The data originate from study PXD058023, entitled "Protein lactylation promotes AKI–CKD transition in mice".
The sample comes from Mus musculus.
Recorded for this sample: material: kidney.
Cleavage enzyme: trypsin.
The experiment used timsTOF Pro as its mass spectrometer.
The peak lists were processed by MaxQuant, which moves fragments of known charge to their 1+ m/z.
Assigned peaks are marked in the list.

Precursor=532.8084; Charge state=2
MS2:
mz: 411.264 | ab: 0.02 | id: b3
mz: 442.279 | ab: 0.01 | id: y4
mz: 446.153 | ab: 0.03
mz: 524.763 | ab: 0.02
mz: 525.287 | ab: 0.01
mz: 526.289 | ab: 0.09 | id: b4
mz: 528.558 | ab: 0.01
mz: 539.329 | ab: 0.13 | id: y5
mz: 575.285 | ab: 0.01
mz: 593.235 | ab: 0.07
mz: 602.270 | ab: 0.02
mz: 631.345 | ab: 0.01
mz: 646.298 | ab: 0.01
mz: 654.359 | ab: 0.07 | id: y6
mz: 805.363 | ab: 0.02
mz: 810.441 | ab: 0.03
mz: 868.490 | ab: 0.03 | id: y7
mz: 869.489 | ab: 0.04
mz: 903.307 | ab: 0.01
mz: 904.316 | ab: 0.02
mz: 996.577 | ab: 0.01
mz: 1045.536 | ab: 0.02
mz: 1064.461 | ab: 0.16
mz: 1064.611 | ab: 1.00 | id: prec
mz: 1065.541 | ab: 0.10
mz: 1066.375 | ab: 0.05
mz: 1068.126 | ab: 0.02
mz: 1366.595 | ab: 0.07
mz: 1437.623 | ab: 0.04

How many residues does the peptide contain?
It has 9 residues.

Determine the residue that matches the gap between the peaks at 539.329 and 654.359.
A gap of 115.030 fits aspartate (D), residue mass 115.027.

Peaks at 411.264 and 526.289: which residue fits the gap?
Gap: 115.025 | Match: aspartate (D) | Residue mass: 115.027

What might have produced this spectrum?
PVK[+86.0368]DPPLGR
ID confidence: 0.90

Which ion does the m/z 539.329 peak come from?
m/z 539.329 corresponds to y5, i.e. the last 5 residues (PPLGR), charge 1+.

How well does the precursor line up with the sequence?
m/z (calc) = 532.8086; error = -0.3 ppm.

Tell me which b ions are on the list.
b3 and b4.

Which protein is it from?
N-acetyltransferase 8B (Nat8b-ps, E0CYC6), residues 136 to 144; number of other genes with the same peptide: 3.